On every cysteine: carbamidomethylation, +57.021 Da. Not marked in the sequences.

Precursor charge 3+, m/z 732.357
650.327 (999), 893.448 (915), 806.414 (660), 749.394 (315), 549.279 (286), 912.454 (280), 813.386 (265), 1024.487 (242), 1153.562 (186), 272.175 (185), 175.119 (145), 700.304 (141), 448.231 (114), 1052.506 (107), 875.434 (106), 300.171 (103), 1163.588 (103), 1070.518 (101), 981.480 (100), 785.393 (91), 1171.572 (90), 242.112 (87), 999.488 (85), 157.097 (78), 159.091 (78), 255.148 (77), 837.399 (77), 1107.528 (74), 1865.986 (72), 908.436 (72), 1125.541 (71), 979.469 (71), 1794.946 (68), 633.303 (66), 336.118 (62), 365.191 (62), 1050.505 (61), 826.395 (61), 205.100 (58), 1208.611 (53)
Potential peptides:
  YGDLNHLVSATMSGVTTCLR (high, 99%)
Chemical formula: C92H151N27O31S2 | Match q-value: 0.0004
Fragment assignments: 157.10 -> internal GV, 175.12 -> y1, 336.12 -> b3, 365.19 -> internal LNH, 448.23 -> y3, 549.28 -> y4, 633.30 -> y5-NH3, 650.33 -> y5, 700.30 -> b6, 749.39 -> y6, 785.39 -> a7, 806.41 -> y7, 813.39 -> b7, 875.43 -> y8-H2O, 893.45 -> y8, 912.45 -> b8, 979.47 -> y18-NH3++, 981.48 -> b9-H2O, 999.49 -> b9, 1024.49 -> y9, 1052.51 -> b10-H2O, 1070.52 -> b10, 1107.53 -> y10-H2O, 1125.54 -> y10, 1153.56 -> b11-H2O, 1171.57 -> b11

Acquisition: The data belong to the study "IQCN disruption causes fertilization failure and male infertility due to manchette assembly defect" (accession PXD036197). Material from Mus musculus was analysed. The sample: strain: C57BL/6J; material: testis; time: 8 weeks of age; extract: calmodulin immunoprecipitation eluate. Proteolysis was carried out with trypsin. The measurements were made on Q Exactive HF. Fragment peaks have been charge-reduced to 1+ wherever their charge could be determined.